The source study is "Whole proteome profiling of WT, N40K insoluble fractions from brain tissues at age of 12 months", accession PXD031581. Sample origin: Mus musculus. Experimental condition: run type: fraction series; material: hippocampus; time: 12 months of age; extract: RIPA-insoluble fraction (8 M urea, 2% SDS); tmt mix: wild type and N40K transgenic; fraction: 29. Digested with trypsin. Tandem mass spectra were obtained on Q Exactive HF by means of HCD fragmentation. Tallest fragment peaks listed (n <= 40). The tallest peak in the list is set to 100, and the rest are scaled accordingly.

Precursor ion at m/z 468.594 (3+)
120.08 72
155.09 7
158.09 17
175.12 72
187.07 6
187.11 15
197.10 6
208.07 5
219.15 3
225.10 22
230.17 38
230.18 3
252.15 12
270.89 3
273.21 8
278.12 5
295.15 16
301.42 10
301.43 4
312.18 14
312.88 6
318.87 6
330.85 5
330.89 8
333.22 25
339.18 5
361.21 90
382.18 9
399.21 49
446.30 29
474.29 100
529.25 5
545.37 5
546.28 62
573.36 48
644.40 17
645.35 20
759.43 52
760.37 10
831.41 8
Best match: [TMT6plex]-MIVADVFSHR - 99%
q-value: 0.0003
From protein: Ubiquitin carboxyl-terminal hydrolase 11 (Usp11, Q99K46)
Location: 488-497
Organism: Mus musculus
Measured neutral mass: 1402.760 Da
Order not shown by the fragments: none
Peak identities: 120.08 = F immonium, 158.09 = y1-NH3, 175.12 = y1, 187.07 = internal AD, 197.10 = internal SH-CO, 225.10 = internal SH, 230.17 = intact tag, 295.15 = y2-NH3, 312.18 = y2, 333.22 = a1, 361.21 = b1, 382.18 = y3-NH3, 399.21 = y3, 446.30 = a2, 474.29 = b2, 529.25 = y4-NH3, 545.37 = a3, 546.28 = y4, 573.36 = b3, 644.40 = b4, 645.35 = y5, 759.43 = b5, 760.37 = y6, 831.41 = y7